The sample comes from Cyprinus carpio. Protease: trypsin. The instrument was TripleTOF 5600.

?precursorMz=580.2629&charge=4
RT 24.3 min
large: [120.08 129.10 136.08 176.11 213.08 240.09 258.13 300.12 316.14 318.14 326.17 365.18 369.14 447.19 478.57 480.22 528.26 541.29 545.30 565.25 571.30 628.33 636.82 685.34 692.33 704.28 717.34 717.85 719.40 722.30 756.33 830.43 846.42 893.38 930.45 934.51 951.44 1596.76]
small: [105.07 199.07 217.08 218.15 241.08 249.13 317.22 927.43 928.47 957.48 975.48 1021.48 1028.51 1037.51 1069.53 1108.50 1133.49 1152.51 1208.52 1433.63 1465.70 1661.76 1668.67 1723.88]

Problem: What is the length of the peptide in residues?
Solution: Length: 19 residues.

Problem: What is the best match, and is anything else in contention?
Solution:
1. FTSEQEYPDLSKHNNYM[+15.9949]AK [99%]

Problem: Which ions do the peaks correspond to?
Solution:
immonium F	120.08
y1-H2O	129.10
immonium Y	136.08
y2	218.15
b2	249.13
b3-H2O	318.14
internal PDL	326.17
y3	365.18
b4-H2O	447.19
y12 3+	478.57
y6-CH4SO	692.33
b6-H2O	704.28
y12 2+	717.34
b6	722.30
y6	756.33
y7	893.38
y15 2+	927.43
y8-CH4SO	957.48
y8	1021.48
y9	1108.50
y13	1596.76

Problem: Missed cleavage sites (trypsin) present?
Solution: 1 found, after K12.

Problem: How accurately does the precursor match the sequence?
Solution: m/z (calc) = 580.2653; error = -4.1 ppm.